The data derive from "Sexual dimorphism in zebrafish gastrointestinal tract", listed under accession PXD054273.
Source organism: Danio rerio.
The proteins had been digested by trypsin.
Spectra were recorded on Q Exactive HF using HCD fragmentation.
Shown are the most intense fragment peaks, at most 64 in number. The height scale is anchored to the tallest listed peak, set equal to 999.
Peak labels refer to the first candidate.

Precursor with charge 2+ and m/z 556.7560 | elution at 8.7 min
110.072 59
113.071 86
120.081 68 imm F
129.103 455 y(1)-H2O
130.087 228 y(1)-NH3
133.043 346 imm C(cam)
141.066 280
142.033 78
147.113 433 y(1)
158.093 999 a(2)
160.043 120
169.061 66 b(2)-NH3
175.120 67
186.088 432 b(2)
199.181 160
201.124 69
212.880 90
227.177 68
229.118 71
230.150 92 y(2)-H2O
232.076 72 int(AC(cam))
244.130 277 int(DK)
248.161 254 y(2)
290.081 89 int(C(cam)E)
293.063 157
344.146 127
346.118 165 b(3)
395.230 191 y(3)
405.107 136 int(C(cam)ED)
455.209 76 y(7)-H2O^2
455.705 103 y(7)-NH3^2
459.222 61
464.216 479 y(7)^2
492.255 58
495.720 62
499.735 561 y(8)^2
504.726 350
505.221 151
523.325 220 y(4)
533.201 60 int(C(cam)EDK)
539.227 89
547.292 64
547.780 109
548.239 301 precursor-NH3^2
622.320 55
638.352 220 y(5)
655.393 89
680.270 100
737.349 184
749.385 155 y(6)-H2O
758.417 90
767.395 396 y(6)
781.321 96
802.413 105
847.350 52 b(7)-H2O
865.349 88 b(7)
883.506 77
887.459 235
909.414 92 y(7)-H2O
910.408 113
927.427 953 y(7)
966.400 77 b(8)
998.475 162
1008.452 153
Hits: {"NAC(cam)EDKFTK": 0.99}
Modifications: carbamidomethylation on C3
Matched intensity: 68%
Species: Danio rerio
Observed mass: 1111.497 Da